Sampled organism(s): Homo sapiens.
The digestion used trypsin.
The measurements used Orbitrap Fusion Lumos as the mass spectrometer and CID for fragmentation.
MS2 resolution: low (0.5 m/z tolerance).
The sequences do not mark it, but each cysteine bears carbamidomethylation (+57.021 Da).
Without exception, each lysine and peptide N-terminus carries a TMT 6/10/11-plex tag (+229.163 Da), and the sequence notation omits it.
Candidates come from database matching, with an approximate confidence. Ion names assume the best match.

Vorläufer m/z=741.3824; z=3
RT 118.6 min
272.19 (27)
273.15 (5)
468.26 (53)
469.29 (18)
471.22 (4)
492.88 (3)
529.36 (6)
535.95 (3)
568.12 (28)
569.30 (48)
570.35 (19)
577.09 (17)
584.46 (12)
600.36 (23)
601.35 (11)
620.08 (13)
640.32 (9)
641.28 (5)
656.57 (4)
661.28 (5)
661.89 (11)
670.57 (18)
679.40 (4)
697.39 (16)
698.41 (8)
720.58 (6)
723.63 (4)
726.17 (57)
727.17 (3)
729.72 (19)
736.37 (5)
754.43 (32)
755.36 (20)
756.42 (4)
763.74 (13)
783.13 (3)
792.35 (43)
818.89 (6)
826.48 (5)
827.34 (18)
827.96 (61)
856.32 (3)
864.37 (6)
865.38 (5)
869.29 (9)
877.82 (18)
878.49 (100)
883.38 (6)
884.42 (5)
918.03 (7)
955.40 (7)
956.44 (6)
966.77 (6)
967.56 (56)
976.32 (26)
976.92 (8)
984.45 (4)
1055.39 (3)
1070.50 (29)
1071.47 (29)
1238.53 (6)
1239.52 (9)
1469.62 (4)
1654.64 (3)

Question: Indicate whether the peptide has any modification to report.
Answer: No, none to report.

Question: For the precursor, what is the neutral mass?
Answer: That works out to 2221.125 Da: (m/z − 1.00728) × 3.

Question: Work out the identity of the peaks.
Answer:
y2 272.19
y4 468.26
y5 569.30
y6 640.32
y8 754.43
y9 883.38
y10 984.45
y10++ 492.88
y11 1055.39
y12++ 577.09
b2 529.36
b3 600.36
b5 826.48
b6 955.40
b7 1070.50
b8++ 584.46
b9 1238.53
b9++ 620.08
b10++ 670.57
b13++ 792.35
b14++ 827.34
b15++ 877.82
b17++ 976.32
y8-H2O 736.37
b10-H2O++ 661.28
b11-H2O++ 726.17
y7 or b4 697.39
y15++ or b12++ 763.74
y4 13C 469.29
y5 13C 570.35
b3 13C 601.35
y6 13C 641.28
y8 13C 755.36
y9 13C 884.42

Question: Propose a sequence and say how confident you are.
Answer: LWAPEEDPATEGGATPVPR [99%]

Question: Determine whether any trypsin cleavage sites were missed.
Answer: Missed cleavages: none.

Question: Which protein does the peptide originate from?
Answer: Capping protein, Arp2/3 and myosin-I linker protein 2 (CARMIL2, Q6F5E8), residues 1074 to 1092.

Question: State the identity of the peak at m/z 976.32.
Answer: m/z 976.32 represents b17++, namely the first 17 residues (LWAPEEDPATEGGATPV), charge 2+.

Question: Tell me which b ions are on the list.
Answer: b2, b3, b5, b6, b7, b8, b9, b10, b13, b14, b15 and b17.